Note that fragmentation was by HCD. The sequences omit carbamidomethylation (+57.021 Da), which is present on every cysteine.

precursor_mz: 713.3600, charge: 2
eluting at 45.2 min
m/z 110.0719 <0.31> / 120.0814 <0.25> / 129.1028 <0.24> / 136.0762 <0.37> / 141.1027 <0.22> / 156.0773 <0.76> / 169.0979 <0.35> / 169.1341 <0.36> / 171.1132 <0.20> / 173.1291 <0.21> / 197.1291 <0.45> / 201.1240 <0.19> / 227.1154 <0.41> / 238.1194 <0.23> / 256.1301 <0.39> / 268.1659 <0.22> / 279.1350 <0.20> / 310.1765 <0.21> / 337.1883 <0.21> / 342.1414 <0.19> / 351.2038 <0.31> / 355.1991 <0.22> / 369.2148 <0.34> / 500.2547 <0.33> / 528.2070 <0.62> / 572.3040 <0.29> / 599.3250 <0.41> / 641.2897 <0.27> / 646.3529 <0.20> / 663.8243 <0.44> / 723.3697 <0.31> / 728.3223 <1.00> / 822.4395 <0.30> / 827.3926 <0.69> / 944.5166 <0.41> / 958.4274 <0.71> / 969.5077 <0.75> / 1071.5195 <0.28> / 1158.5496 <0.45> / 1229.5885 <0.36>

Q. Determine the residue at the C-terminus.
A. H (histidine).

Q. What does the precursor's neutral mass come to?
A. 1424.705 Da, calculated as (m/z − 1.00728) × 2.

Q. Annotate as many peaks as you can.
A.
mz,ion
110.0719,immonium H
141.1027,int. PA-CO
156.0773,y1
169.0979,int. PA
169.1341,a2
171.1132,int. LG
173.1291,int. SL-CO
197.1291,b2
201.1240,int. SL
227.1154,y2
238.1194,int. PAS-H2O
256.1301,int. PAS
268.1659,b3
337.1883,b4-H2O
342.1414,y3
355.1991,b4
369.2148,int. PASL
500.2547,int. PASLM
528.2070,y5
599.3250,b6
641.2897,y6
663.8243,y13 2+
728.3223,y7
827.3926,y8
958.4274,y9
1071.5195,y10
1158.5496,y11
1229.5885,y12

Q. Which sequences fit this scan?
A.
#1 VPASLMVSLGEDAH 99%

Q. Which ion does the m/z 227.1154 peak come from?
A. The signal at m/z 227.1154 corresponds to y2, namely the last 2 residues (AH), charge 1+.

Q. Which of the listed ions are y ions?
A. y1, y2, y3, y5, y6, y7, y8, y9, y10, y11, y12 and y13.

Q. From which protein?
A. B-cell antigen receptor complex-associated protein alpha chain (CD79A, P11912), residues 38 to 51.